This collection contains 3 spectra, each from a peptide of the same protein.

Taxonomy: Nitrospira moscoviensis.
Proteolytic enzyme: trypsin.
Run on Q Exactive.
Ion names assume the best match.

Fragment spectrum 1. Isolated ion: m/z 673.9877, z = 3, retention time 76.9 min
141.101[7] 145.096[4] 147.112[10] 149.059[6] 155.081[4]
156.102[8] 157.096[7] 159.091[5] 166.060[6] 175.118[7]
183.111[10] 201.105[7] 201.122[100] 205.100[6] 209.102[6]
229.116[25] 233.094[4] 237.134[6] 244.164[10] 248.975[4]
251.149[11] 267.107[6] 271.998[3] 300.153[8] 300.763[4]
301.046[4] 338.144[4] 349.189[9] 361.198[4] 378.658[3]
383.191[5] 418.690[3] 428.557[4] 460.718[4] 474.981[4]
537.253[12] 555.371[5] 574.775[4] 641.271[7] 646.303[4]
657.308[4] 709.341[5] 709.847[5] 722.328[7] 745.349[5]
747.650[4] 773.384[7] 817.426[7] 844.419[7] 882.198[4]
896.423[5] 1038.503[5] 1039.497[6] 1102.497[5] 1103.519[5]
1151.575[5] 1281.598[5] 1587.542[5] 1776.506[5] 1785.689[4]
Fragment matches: 147.112 = y1+ +K; 349.189 = y3+ +MA; 537.253 = y5+ +GM; 773.384 = y7+ +VH; 844.419 = y8+ +A; 1038.503 = y10+ +GH; 1151.575 = y11+ +L; 709.341 = y13++ +HE; 896.423 = y17++; 229.116 = b2+ +DI; 300.153 = b3+ +A; 1039.497 = b10+; 383.191 = b4-H2O+; 722.328 = b7-H2O+; 201.122 = a2+; 205.100 = int TM-CO; 209.102 = int AH; 233.094 = int TM; 237.134 = int VH; 267.107 = int HE; 338.144 = int AHE; 709.847 = y13++ isotope
Best hit: DIATMAHELGHAVHGMMAK (0.99)

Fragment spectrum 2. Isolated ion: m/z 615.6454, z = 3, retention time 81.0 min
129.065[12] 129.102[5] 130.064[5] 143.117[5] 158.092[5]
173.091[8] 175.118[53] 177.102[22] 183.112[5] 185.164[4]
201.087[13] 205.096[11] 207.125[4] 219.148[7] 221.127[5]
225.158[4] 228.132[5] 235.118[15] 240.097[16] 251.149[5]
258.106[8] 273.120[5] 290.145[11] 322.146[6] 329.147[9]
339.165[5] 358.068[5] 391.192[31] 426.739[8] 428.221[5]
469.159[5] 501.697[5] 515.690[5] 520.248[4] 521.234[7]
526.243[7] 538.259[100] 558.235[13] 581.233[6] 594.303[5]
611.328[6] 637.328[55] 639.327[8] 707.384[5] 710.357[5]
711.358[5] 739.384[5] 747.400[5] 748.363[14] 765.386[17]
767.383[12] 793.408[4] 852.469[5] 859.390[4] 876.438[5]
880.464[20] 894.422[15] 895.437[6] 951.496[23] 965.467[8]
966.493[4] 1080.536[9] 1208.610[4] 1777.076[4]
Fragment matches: 175.118 = y1+ +R; 290.145 = y2+ +D; 391.192 = y3+ +T; 538.259 = y4+ +F; 637.328 = y5+ +V; 765.386 = y6+ +Q; 894.422 = y7+ +E; 965.467 = y8+ +A; 205.096 = b2+ +GF; 526.243 = b5+ +SPH; 639.327 = b6+ +L; 710.357 = b7+ +A; 767.383 = b8+ +G; 880.464 = b9+ +L; 951.496 = b10+ +A; 1080.536 = b11+ +E; 1208.610 = b12+ +Q; 158.092 = y1-NH3+; 273.120 = y2-NH3+; 520.248 = y4-H2O+; 521.234 = y4-NH3+; 748.363 = y6-NH3+; 177.102 = a2+; 611.328 = a6+; 739.384 = a8+; 852.469 = a9+; 129.065 = int AG; 173.091 = int AE-CO; 201.087 = int AE; 207.125 = int PH-CO; 228.132 = int QV; 235.118 = int PH; 240.097 = int EQ-H2O; 251.149 = int HL; 258.106 = int EQ
Best hit: GFSPHLAGLAEQVFTDR (0.99)

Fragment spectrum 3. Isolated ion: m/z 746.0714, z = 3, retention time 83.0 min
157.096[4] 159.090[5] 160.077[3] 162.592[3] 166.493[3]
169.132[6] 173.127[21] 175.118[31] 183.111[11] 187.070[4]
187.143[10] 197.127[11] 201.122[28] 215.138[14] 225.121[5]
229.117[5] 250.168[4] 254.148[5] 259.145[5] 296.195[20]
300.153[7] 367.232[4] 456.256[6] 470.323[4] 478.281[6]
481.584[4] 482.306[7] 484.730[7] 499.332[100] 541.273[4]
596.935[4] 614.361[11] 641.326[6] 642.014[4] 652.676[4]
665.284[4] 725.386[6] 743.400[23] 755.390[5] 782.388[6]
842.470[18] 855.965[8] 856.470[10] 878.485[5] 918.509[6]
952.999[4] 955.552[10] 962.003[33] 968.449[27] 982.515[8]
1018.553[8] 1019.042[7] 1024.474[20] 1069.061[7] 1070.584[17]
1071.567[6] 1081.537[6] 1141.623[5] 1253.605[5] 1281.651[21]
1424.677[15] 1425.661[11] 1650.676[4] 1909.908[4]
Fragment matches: 175.118 = y1+ +R; 499.332 = y4+ +PVK; 250.168 = y4++; 614.361 = y5+ +D; 743.400 = y6+ +E; 842.470 = y7+ +V; 955.552 = y8+ +L; 478.281 = y8++; 1070.584 = y9+ +D; 1141.623 = y10+ +A; 855.965 = y14++; 962.003 = y16++ +PD; 1018.553 = y17++ +I; 1069.061 = y18++ +T; 201.122 = b2+ +VT; 982.515 = b8+; 1281.651 = b11+ +LAD; 641.326 = b11++; 482.306 = y4-NH3+; 725.386 = y6-H2O+; 952.999 = y16-H2O++; 183.111 = b2-H2O+; 296.195 = b3-H2O+; 173.127 = a2+; 169.132 = int PV-CO; 187.070 = int AD; 187.143 = int TI-CO; 197.127 = int PV; 215.138 = int TI; 229.117 = int DL; 300.153 = int LAD; 782.388 = int PDRWNL; 159.090 = immonium W; 856.470 = y14++ isotope
Best hit: VTIPDRWNLADLVEDPVKR (0.99)

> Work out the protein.
Putative Oligoendopeptidase F (NITMOv2_3603, A0A0K2GGB6).

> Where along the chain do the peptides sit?
VTIPDRWNLADLVEDPVKR (18-36), GFSPHLAGLAEQVFTDR (337-353), DIATMAHELGHAVHGMMAK (390-408).

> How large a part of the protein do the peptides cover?
They cover 9% of the protein, 55 of its 603 residues.